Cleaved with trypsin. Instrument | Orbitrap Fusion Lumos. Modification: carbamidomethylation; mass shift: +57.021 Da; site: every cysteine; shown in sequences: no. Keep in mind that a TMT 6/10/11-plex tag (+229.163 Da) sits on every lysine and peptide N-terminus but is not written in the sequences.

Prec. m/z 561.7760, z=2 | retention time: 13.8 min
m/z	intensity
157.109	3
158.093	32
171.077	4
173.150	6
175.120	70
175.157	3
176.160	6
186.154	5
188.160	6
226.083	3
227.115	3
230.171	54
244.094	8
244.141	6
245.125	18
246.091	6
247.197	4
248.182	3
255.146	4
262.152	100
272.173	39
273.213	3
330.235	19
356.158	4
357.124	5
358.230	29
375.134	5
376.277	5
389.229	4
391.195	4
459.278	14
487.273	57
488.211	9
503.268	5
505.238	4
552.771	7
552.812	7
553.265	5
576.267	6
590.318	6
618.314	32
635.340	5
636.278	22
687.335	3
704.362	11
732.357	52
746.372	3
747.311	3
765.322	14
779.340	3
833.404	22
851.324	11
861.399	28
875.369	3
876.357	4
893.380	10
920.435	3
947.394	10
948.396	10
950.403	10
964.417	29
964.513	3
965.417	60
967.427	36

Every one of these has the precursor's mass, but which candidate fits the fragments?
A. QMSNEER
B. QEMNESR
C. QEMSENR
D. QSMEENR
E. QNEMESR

The answer is B.

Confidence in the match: 0.99
Explained peaks: y1-H2O at 157.109; y1-NH3 at 158.093; y1 at 175.120; int. NE-H2O at 226.083; whole tag at 230.171; int. NE at 244.094; y2-H2O at 244.141; y2-NH3 at 245.125; int. MN at 246.091; y2 at 262.152; a1 at 330.235; int. EMN-H2O at 357.124; b1 at 358.230; int. EMN at 375.134; y3 at 391.195; a2 at 459.278; b2 at 487.273; y4-NH3 at 488.211; y4 at 505.238; parent-H2O²⁺ at 552.771; parent-NH3²⁺ at 553.265; a3 at 590.318; b3 at 618.314; y5 at 636.278; a4 at 704.362; b4 at 732.357; y6-H2O at 747.311; y6 at 765.322; a5 at 833.404; b5 at 861.399